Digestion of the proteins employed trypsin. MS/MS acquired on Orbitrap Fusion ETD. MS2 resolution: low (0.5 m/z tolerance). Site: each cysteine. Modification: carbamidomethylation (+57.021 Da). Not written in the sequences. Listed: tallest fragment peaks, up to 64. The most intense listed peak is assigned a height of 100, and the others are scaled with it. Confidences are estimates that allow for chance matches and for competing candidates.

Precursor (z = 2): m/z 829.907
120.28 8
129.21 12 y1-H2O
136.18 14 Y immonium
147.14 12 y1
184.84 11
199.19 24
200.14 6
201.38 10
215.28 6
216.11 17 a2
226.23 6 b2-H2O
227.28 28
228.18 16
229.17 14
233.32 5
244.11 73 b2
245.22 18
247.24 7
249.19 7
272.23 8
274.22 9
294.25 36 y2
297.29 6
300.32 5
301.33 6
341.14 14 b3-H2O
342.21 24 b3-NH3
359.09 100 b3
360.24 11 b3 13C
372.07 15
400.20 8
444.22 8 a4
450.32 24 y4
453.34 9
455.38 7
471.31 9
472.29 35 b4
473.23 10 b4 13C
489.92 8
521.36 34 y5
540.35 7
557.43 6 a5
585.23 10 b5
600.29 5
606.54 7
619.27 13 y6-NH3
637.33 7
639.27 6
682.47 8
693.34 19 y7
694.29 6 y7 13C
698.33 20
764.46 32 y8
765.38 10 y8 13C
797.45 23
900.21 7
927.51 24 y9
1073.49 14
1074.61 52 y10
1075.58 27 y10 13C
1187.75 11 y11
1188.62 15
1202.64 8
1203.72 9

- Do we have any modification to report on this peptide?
  None.

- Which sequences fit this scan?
    NEDLIFYAGDAGVFK	almost certain